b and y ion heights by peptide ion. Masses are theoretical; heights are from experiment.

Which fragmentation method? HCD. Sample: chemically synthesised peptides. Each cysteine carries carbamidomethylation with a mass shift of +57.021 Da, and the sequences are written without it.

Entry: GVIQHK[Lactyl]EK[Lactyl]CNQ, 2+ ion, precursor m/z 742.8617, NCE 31
147.076 <792> y1
157.097 <323> b2
261.119 <623> y2
270.181 <90> b3
398.240 <40> b4
432.732 <28> b7²⁺
532.790 <270> b8²⁺
535.299 <285> b5
735.415 <404> b6
864.457 <732> b7
1064.573 <1000> b8

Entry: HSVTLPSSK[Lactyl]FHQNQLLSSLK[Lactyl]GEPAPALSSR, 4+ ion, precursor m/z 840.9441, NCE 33
175.119 <247> y1
225.098 <102> b2
315.682 <120> y6²⁺
399.727 <136> y8²⁺
538.298 <152> b5
630.357 <265> y6
768.384 <80> b13²⁺
798.447 <1000> y8
832.413 <483> b14²⁺
888.955 <283> b15²⁺
927.489 <87> y9
945.497 <180> b16²⁺
984.511 <527> y10
1032.529 <100> b18²⁺
1184.627 <176> y11

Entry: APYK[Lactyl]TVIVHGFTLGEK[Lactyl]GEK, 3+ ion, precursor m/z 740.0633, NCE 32
147.113 <943> y1
169.097 <937> b2
276.155 <338> y2
333.177 <511> y3
532.277 <234> b4
533.293 <169> y4
569.816 <448> b10²⁺
633.324 <70> b5
637.822 <345> y11²⁺
643.351 <102> b11²⁺
662.336 <326> y5
687.357 <44> y12²⁺
719.357 <620> y6
793.433 <373> y14²⁺
832.441 <171> y7
843.957 <266> y15²⁺
845.477 <246> b7
933.489 <334> y8
944.015 <421> y16²⁺
1025.546 <852> y17²⁺
1080.557 <996> y9
1137.579 <1000> y10
1373.706 <248> y12
1686.906 <102> y15

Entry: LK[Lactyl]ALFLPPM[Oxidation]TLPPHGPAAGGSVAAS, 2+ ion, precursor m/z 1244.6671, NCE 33
314.207 <277> b2
385.245 <1000> b3
645.397 <256> b5
981.475 <326> y12
1175.580 <875> y14
1633.800 <232> y18
1730.853 <352> y19

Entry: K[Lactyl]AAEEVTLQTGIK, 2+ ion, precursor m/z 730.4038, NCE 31
147.113 <292> y1
260.197 <49> y2
272.160 <1000> b2
343.198 <295> b3
380.732 <11> y7²⁺
418.266 <104> y4
472.240 <80> b4
546.325 <51> y5
559.309 <40> y10²⁺
572.298 <33> b10²⁺
601.283 <54> b5
659.409 <99> y6
700.351 <167> b6
760.456 <140> y7
801.399 <117> b7
859.525 <125> y8
988.567 <199> y9
1117.610 <276> y10
1200.611 <22> b11
1259.684 <93> y12

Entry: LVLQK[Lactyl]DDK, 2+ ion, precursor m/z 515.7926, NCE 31
147.113 <231> y1
213.160 <467> b2
262.140 <96> y2
326.244 <19> b3
353.174 <8> y5²⁺
377.167 <78> y3
409.716 <157> y6²⁺
454.302 <3> b4
577.283 <327> y4
654.419 <4> b5
705.341 <242> y5
769.445 <6> b6
818.425 <1000> y6
917.494 <130> y7

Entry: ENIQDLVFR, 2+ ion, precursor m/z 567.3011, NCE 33
175.119 <247> y1
244.093 <563> b2
322.187 <337> y2
357.177 <147> b3
389.216 <10> y6²⁺
421.256 <270> y3
534.340 <501> y4
649.367 <885> y5
777.425 <1000> y6
890.509 <427> y7
1004.552 <32> y8